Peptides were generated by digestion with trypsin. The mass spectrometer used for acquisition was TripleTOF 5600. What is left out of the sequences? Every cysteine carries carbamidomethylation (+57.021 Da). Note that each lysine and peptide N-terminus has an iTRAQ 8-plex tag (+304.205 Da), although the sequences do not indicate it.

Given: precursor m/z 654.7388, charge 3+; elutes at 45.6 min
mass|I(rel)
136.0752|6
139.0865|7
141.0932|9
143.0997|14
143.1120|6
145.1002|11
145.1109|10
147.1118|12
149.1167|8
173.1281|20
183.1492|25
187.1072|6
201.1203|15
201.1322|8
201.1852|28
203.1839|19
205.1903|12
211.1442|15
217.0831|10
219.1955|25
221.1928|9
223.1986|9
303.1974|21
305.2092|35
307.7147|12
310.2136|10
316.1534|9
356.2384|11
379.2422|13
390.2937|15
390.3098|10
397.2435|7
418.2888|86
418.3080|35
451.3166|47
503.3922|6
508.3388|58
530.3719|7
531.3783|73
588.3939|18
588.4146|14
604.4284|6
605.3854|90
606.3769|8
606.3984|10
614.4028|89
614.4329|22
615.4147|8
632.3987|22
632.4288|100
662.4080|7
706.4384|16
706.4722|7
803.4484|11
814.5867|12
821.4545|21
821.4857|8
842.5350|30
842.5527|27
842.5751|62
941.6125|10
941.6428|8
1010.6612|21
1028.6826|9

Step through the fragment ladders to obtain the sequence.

The 3+ precursor ion, m/z 654.7388, has neutral mass 1961.195 Da.

The y ions, taken from the C-terminus, build up from water plus a proton (19.018):
y1 451.3166: +432.2988 = K(+304.21)
y2 508.3388: +57.0222 = G
y3 605.3854: +97.0466 = P
y4 706.4384: +101.0530 = T
y5 821.4545: +115.0161 = D
From: last y ion; to: whole peptide (MH+); difference: 1140.75 = a gap, not read here

For the b series, read from the N-terminus and start from a proton (1.007):
b1 418.2888: +417.2815 = L/I with the terminal +304.21
b2 531.3783: +113.0895 = L/I
b3 632.4288: +101.0505 = T
b5 842.5751: +210.1463 = tentatively L/I + P, order unknown
b6 941.6428: +99.0677 = V
b7 1028.6826: +87.0398 = S

b 1028.6826 plus y 821.4545 differs from the neutral mass plus two protons by 113.07 = L/I

Reading, N- to C-terminus: LLT<210.1463>VSLDTPGK (unresolved stretches are given as masses). Mass does not tell L from I, so L stands for either.

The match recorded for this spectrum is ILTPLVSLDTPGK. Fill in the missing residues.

The gap of 210.1463 is PL, calculated 210.137.
Total: 1961.202 Da calculated, 1961.195 Da from the precursor.

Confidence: 0.99
Peak identities: 632.43 [b3] | 605.39 [y3] | 418.29 [b1] | 531.38 [b2] | 842.58 [b5] | 508.34 [y2] | 451.32 [y1] | 305.21 [intact tag] | 183.15 [internal-PL-28] | 303.20 [y3^2] | 821.45 [y5] | 1010.66 [b7-18] | 706.44 [y4] | 211.14 [internal-PL] | 803.45 [y5-18] | 310.21 [internal-PLV] | 217.08 [internal-DT] | 1028.68 [b7] | 941.64 [b6] | 397.24 [internal-PLVS] | 503.39 [a2] | 187.11 [internal-VS] | 604.43 [a3]